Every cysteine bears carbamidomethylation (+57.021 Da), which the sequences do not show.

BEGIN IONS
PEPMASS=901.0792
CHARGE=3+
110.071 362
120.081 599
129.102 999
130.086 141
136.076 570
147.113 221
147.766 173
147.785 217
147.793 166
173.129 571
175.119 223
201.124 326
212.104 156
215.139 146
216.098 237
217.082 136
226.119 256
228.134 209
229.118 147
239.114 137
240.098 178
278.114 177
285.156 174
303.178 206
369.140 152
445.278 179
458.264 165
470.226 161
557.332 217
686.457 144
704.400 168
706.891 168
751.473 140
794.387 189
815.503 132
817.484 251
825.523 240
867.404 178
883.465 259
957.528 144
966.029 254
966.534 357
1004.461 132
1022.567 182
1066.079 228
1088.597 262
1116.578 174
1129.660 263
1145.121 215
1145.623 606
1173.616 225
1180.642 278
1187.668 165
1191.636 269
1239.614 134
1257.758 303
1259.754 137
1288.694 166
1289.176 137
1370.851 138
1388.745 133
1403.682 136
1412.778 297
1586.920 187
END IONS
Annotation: no assignments
Best match: unknown
Neutral mass: 2700.216 Da

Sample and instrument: Sample origin: Borreliella burgdorferi. Conditions of this sample: run type: fraction series; strain: B31-5A4; extract: total proteome, high pH reversed-phase fractionation; fraction: fraction 9.